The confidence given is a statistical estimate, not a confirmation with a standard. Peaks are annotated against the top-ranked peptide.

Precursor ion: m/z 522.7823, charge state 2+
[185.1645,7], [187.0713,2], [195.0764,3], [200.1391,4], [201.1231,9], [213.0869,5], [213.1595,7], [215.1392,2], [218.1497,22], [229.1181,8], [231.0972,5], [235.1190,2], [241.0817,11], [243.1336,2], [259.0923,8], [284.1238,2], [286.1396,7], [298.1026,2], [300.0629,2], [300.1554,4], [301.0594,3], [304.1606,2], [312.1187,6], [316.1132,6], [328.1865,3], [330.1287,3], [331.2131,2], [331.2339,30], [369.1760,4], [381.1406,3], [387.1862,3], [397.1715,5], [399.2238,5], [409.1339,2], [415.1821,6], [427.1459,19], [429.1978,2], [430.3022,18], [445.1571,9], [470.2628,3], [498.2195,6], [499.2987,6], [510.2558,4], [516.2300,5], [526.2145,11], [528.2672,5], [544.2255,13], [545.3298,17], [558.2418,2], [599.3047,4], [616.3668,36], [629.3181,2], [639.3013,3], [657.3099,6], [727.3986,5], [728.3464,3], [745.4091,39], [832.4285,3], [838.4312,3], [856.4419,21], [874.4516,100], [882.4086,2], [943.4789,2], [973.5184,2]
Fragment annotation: 185.1645 is int. VL-28 | 187.0713 is int. AD | 200.1391 is y2-18 | 201.1231 is y2-17 | 213.1595 is int. VL | 218.1497 is y2 | 229.1181 is int. VE | 231.0972 is int. EE-28 | 241.0817 is int. EE-18 | 259.0923 is int. EE | 286.1396 is int. ADV | 298.1026 is int. EAD-18 | 300.1554 is b3 | 312.1187 is int. EEA-18 | 316.1132 is int. EAD | 328.1865 is int. DVL | 330.1287 is int. EEA | 331.2339 is y3 | 399.2238 is int. ADVL | 415.1821 is int. EADV | 429.1978 is b4 | 430.3022 is y4 | 445.1571 is int. EEAD | 545.3298 is y5 | 616.3668 is y6 | 727.3986 is y7-18 | 745.4091 is y7 | 856.4419 is y8-18 | 874.4516 is y8 | 973.5184 is y9
Shortlist: {"AVEEADVLAK": "99%"}
Calculated mass: 1043.5499 Da
Precursor error: +0.2 ppm
Bonds covered: 8 of 9
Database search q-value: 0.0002
Protein's organism: Chlorobaculum tepidum
Measured neutral mass: 1043.550 Da
Residues whose order the peaks leave open: A9-K10

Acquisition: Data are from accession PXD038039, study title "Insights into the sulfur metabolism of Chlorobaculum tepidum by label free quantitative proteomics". organism=Chlorobaculum tepidum TLS. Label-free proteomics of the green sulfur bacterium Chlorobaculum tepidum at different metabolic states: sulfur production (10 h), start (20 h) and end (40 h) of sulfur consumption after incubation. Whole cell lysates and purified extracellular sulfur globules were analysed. Conditions of this sample: material: extracellular sulfur globules; time: 20 hours post incubation. Digestion: trypsin. Fragmentation used: HCD.